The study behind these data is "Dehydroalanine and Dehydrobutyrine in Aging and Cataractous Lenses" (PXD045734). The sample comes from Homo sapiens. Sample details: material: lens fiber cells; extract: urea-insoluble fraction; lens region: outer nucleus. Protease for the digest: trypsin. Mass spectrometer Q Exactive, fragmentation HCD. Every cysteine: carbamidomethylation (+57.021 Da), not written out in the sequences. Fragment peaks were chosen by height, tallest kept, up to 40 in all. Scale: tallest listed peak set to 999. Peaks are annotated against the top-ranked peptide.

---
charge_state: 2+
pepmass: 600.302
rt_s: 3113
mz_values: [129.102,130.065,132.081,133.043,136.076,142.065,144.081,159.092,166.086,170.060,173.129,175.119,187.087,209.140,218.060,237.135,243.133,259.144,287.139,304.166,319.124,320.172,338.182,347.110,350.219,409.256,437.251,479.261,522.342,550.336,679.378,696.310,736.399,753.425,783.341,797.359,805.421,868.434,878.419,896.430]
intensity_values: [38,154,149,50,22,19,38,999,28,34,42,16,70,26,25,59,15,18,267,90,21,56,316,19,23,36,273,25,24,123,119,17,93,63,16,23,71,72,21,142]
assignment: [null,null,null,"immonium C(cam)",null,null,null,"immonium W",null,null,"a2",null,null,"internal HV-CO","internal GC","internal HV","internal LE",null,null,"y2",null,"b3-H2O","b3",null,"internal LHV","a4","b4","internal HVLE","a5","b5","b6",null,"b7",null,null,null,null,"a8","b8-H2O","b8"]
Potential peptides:
1. SLHVLEGCWV, 0.99
Modified residues: only the fixed ones | Calculated monoisotopic mass: 1198.5805 Da | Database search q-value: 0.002 | Peptide ends: one end was not made by the enzyme | Residues whose order the peaks leave open: S1-H3, W9-V10